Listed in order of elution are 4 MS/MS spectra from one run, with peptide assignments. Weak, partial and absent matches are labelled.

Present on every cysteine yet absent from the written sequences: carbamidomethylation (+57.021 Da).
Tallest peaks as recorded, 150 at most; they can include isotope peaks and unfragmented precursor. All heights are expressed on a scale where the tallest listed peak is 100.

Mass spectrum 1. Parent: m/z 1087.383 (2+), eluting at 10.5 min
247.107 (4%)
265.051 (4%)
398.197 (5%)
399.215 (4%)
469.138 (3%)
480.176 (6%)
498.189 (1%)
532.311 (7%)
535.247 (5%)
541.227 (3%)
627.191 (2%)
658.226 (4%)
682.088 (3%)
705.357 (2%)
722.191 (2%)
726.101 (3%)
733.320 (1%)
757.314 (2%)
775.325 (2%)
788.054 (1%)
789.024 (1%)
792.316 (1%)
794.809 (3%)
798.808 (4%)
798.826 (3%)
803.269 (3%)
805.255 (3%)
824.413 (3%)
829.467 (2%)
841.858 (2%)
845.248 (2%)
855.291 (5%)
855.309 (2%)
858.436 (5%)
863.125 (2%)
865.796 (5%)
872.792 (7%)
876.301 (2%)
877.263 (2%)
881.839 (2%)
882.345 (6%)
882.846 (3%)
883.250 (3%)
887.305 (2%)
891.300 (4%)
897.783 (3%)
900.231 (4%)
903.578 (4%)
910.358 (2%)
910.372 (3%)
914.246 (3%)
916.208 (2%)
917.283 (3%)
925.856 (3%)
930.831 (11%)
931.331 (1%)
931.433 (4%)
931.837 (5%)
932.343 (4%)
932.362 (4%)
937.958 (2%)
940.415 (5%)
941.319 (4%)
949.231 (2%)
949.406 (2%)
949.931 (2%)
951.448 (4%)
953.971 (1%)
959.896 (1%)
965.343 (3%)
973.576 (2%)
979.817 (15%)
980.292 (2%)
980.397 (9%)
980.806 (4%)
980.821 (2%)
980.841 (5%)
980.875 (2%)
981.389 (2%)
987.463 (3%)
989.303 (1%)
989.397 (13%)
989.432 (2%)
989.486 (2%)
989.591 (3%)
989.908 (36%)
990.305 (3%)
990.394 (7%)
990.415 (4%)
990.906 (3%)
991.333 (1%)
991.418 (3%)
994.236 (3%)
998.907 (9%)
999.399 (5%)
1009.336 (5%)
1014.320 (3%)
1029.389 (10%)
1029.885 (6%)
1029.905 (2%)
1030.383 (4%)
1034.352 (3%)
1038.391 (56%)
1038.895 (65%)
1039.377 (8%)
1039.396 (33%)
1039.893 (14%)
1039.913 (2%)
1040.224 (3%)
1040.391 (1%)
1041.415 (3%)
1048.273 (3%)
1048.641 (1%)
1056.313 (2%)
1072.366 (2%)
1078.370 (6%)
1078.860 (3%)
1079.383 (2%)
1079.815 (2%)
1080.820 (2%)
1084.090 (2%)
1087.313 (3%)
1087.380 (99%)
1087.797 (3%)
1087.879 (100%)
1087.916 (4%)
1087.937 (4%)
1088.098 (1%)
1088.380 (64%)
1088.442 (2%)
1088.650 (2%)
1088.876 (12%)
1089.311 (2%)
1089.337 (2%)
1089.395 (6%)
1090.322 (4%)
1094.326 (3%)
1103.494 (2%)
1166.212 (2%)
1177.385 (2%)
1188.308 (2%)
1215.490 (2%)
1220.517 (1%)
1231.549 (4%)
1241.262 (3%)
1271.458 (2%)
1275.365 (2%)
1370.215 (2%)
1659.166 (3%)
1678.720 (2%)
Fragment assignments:
* 532.311 = y4
* 858.436 = y8
* 987.463 = y9
* 1231.549 = y11
* 979.817 = y16++
* 480.176 = b4
* 1014.320 = b17++
* 798.808 = y14-H3PO4++
* 930.831 = y16-H3PO4++
* 845.248 = b7-H3PO4
* 1089.311 = b9-H3PO4
* 1275.365 = b11-H3PO4
* 877.263 = b15-NH3++
* 965.343 = b17-H3PO4++
* 1038.391 = prec-H3PO4++
* 1078.370 = prec-H2O++
* 1087.380 = prec++
* 931.331 = y16-H3PO4++ isotope
* 1038.895 = prec-H3PO4++ isotope
* 1039.396 = prec-H3PO4++ 2nd isotope
* 1039.893 = prec-H3PO4++ 3rd isotope
* 1087.879 = prec++ isotope
First choice: SKPS(+79.97)S(+79.97)S(+79.97)EEDEGPGDKQEK
Match probability: 0.50
Not ruled out: S(+79.97)KPSS(+79.97)S(+79.97)EEDEGPGDKQEK (0.20); something unlisted (0.30)

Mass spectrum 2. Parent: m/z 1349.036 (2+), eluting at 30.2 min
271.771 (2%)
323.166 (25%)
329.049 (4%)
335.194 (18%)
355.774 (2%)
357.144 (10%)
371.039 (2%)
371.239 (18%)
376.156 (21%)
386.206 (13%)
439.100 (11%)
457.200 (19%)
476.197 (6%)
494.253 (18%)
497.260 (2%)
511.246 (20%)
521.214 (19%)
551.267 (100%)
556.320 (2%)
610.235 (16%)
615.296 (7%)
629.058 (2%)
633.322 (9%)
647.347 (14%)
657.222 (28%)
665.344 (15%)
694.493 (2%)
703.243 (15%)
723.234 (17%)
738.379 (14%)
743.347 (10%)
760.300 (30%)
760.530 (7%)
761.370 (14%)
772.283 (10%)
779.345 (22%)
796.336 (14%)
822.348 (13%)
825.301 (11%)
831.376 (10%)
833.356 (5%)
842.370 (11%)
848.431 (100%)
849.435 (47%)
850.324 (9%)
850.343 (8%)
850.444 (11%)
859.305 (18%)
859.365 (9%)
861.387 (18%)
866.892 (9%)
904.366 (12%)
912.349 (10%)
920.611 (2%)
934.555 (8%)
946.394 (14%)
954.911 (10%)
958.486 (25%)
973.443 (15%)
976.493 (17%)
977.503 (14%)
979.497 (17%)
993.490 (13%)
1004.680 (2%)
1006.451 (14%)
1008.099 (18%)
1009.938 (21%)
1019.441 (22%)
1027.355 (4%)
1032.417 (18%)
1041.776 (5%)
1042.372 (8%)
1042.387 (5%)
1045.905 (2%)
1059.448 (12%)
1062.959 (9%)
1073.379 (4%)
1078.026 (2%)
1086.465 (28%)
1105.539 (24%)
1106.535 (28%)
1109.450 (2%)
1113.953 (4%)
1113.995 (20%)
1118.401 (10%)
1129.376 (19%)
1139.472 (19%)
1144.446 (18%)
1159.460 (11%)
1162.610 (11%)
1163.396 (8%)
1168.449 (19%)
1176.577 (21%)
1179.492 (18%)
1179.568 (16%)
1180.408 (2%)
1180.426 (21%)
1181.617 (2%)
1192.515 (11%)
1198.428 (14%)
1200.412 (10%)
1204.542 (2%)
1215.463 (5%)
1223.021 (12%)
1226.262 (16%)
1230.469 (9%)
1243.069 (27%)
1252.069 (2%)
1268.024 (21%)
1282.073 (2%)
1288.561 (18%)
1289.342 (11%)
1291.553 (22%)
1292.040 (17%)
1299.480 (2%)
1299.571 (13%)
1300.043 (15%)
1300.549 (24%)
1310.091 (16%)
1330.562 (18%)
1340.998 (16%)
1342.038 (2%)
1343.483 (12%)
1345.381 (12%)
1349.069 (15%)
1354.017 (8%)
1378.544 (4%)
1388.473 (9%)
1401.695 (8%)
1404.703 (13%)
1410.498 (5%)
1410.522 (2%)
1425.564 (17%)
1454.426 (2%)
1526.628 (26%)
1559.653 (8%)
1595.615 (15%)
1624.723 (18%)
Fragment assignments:
* 335.194 = y3
* 551.267 = y5
* 848.431 = y8
* 976.493 = y9
* 1105.539 = y10
* 1176.577 = y11
* 1401.695 = y13
* 1291.553 = y24++
* 476.197 = b5
* 958.486 = y9-H2O
* 954.911 = y18-H2O++
* 1019.441 = y19-NH3++
* 357.144 = b4-H2O
* 1198.428 = b12-H3PO4
* 1300.043 = prec-H3PO4++
* 615.296 = int PSLEST
* 849.435 = y8 isotope
* 850.444 = y8 2nd isotope
* 977.503 = y9 isotope
* 1106.535 = y10 isotope
* 1300.549 = prec-H3PO4++ isotope
First choice: DTSATS(+79.97)QS(+79.97)VN(+0.98)GSPQAEQPSLESTSK
Match probability: 0.20
Not ruled out: DTS(+79.97)ATSQSVNGS(+79.97)PQAEQPSLESTSK at M+1 (0.15); DTSATSQS(+79.97)VNGS(+79.97)PQAEQPSLESTSK at M+1 (0.15); DTSATS(+79.97)QSVNGS(+79.97)PQAEQPSLESTSK at M+1 (0.10); something unlisted (0.40)

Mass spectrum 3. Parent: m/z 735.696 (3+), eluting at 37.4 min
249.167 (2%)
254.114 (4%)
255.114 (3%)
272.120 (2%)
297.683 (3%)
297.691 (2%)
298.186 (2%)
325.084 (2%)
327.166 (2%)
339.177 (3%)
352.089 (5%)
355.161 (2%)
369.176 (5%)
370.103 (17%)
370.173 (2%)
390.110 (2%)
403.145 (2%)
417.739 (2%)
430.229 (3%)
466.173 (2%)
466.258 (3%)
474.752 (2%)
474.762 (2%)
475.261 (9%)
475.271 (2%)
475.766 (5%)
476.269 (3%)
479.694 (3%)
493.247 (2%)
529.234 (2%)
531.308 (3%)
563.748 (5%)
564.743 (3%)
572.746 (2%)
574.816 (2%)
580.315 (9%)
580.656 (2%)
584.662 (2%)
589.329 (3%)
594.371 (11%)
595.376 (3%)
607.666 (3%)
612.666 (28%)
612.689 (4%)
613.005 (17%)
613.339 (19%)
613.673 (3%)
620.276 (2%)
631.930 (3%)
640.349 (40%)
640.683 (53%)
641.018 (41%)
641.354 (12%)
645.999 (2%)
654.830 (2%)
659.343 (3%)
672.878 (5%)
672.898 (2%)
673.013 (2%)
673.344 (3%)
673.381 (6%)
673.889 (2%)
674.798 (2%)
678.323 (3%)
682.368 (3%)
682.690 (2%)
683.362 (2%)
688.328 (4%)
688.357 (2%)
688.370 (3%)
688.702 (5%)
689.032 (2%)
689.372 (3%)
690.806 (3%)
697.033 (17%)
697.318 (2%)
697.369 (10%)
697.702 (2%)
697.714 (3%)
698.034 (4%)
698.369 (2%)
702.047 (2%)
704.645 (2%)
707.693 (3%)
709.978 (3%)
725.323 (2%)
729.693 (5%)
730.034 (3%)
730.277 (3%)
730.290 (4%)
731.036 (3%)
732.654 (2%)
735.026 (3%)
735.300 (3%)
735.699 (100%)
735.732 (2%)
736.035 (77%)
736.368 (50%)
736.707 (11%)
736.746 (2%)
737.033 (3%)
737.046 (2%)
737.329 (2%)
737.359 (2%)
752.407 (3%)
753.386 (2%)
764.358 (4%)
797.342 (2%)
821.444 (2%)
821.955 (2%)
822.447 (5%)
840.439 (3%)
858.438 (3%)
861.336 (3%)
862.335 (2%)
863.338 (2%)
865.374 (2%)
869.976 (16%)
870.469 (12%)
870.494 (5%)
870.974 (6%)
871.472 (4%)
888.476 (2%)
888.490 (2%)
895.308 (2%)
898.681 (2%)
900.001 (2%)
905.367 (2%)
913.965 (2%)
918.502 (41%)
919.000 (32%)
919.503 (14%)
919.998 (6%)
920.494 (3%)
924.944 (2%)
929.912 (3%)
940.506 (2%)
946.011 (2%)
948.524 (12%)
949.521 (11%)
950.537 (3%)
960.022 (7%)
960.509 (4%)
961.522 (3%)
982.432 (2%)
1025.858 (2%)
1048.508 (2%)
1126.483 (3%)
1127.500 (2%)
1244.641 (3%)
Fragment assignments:
* 529.234 = y9++
* 572.746 = y10++
* 948.524 = b8
* 1126.483 = y10-H2O
* 563.748 = y10-H2O++
* 620.276 = y11-H2O++
* 729.693 = prec-H2O+++
* 735.699 = prec+++
* 736.035 = prec+++ isotope
* 736.368 = prec+++ 2nd isotope
* 736.707 = prec+++ 3rd isotope
* 949.521 = b8 isotope
First choice: YQVLLSLMLSS(+79.97)QTKDQVTA
Match probability: 0.15
Not ruled out: YQVLLSLMLSSQT(+79.97)KDQVTA (0.15); YQVLLSLMLSSQTKDQVT(+79.97)A (0.10); YQVLLSLMLS(+79.97)SQTKDQVTA (0.10); something unlisted (0.50)

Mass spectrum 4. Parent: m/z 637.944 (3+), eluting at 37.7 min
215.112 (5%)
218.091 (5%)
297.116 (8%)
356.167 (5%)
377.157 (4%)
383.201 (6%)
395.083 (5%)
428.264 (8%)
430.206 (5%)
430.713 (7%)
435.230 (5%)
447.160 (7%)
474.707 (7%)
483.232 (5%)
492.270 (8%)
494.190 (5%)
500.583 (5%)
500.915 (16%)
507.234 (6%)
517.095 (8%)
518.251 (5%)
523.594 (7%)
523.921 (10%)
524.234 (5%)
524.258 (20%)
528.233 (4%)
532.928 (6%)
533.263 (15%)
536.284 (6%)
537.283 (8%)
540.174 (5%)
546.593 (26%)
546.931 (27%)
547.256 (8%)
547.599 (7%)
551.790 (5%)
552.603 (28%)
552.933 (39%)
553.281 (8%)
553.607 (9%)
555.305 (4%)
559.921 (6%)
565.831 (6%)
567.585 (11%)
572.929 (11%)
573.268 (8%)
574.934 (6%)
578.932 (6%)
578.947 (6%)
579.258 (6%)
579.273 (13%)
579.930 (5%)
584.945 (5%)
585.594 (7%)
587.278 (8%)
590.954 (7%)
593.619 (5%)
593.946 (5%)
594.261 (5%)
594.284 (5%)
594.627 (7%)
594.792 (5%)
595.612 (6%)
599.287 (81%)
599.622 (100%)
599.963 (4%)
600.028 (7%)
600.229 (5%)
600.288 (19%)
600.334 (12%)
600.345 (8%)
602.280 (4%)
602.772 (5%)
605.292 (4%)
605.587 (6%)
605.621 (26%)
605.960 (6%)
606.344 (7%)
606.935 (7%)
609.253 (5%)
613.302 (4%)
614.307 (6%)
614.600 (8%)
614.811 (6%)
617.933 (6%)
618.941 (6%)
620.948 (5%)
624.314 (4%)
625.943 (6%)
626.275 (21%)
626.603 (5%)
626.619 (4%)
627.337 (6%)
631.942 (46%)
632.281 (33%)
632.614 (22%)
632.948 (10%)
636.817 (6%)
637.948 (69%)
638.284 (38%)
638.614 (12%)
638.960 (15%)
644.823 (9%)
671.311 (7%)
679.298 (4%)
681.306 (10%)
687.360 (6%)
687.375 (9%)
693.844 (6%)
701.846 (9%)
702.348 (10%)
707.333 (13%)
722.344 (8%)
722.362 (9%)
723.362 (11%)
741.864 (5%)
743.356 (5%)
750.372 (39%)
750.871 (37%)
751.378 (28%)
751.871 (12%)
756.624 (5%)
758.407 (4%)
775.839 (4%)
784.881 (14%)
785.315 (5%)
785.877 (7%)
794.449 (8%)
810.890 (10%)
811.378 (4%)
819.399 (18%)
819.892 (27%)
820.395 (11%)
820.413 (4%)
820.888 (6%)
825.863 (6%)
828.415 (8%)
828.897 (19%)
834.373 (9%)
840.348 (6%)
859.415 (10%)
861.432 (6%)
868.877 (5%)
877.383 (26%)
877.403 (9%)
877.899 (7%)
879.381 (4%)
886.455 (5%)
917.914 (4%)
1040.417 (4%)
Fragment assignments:
* 435.230 = y3
* 536.284 = y4
* 722.362 = y5
* 859.415 = y6
* 430.206 = y6++
* 644.823 = y10++
* 701.846 = y11++
* 750.372 = y12++
* 877.383 = y14++
* 618.941 = y15+++
* 741.864 = y12-NH3++
* 784.881 = y13-H3PO4++
* 868.877 = y14-NH3++
* 605.292 = prec-H3PO4+++
* 631.942 = prec-H2O+++
* 637.948 = prec+++
* 632.281 = prec-H2O+++ isotope
* 632.614 = prec-H2O+++ 2nd isotope
* 632.948 = prec-H2O+++ 3rd isotope
* 638.284 = prec+++ isotope
* 638.614 = prec+++ 2nd isotope
* 702.348 = y11++ isotope
* 750.871 = y12++ isotope
* 751.378 = y12++ 2nd isotope
First choice: GTSS(+79.97)PNTSQIHWTPYR
Match probability: 0.70
Not ruled out: something unlisted (0.30)

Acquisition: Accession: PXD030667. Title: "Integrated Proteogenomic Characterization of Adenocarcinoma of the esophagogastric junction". Organism(s): Homo sapiens. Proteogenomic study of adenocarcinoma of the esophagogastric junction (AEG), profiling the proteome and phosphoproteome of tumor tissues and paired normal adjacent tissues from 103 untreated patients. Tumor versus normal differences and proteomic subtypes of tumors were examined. Enzymatic digestion was performed using trypsin. The mass spectrometer was autoflex.